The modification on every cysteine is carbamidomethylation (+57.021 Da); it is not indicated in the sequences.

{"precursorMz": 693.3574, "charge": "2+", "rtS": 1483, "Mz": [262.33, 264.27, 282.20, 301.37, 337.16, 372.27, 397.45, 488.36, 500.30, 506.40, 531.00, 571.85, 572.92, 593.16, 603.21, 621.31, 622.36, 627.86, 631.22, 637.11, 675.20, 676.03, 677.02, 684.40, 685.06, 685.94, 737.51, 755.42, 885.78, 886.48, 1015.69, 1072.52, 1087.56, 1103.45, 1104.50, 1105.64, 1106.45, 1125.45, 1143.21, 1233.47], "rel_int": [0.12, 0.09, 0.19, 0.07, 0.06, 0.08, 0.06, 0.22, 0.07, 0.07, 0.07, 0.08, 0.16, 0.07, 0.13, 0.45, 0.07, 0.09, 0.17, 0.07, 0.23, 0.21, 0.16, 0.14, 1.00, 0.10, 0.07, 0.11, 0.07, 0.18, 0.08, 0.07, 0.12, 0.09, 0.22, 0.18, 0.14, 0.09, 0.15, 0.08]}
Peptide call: NQEQMK(+6)PLEEK(+6)
Assignment confidence: near certain, 99%
Runners-up: n/a
Modifications: a heavy SILAC label on K6 and a heavy SILAC label on K11 | Elemental formula: C45[13C]12H96N16O21S | Calculated monoisotopic mass: 1384.7059 Da | Mass error: -4.1 ppm | Matched intensity: 43% | Bond coverage: 7 of 10 | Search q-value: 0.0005 | Taxon: Mus musculus | Measured neutral mass: 1384.700 Da | Residues whose order the peaks leave open: N1-E3, P7-L8
Peak identities: 621.31 y5, 488.36 b8(2+), 1104.50 b9, 282.20 y2, 1105.64 b9 13C, 886.48 y7, 631.22 b5, 684.40 parent-18(2+), 603.21 a5 or y5-18, 1087.56 b9-17, 755.42 y6, 372.27 b3, 1233.47 b10, 737.51 y6-18, 506.40 y4-18, 622.36 y5 13C, 500.30 b4

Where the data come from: Organism: Mus musculus. Sample conditions: strain: TtT/GF; material: cultured cells; silac mix: vehicle (light) and TGFβ (heavy); fraction: fraction 5. The enzyme used for digestion was trypsin. Note that the instrument was LTQ Orbitrap. Fragments were measured at unit resolution, so match them within 0.5 m/z.